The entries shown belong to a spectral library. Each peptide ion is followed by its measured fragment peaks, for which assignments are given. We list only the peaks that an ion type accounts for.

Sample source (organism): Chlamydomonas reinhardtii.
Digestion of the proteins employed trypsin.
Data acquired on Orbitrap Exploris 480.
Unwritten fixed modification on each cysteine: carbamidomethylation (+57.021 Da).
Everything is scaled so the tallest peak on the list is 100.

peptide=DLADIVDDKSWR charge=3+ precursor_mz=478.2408
    158.093|1 = y1-NH3
    159.077|2 = int. AD-CO
    175.119|10 = y1
    185.165|4 = int. IV-CO
    187.072|4 = int. AD
    201.124|100 = a2
    213.161|2 = int. IV
    229.119|20 = b2
    272.161|2 = a3
    300.156|12 = b3
    346.180|5 = y5(2+)
    361.198|2 = y2
    403.693|6 = y6(2+)
    448.231|10 = y3
    453.228|12 = y7(2+)
    509.771|12 = y8(2+)
    567.281|8 = y9(2+)
    576.326|16 = y4
    602.802|18 = y10(2+)
    691.353|15 = y5
    788.368|3 = y6-H2O
    789.359|3 = y6-NH3
    806.381|40 = y6
    887.435|1 = y7-H2O
    905.449|30 = y7
    1018.536|3 = y8
Chance of being right: 99%

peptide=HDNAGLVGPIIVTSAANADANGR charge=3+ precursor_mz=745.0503
    175.119|40 = y1
    268.166|16 = int. GPI
    382.688|28 = b8(2+)
    417.221|63 = y4
    532.248|33 = y5
    544.300|21 = b11(2+)
    603.286|36 = y6
    608.280|57 = b6
    707.348|96 = b7
    717.328|53 = y7
    764.370|100 = b8
    788.366|94 = y8
    859.402|48 = y9
    946.428|54 = y10
    974.507|94 = b10
    1047.482|65 = y11
    1087.590|29 = b11
    1146.556|26 = y12
Chance of being right: 99%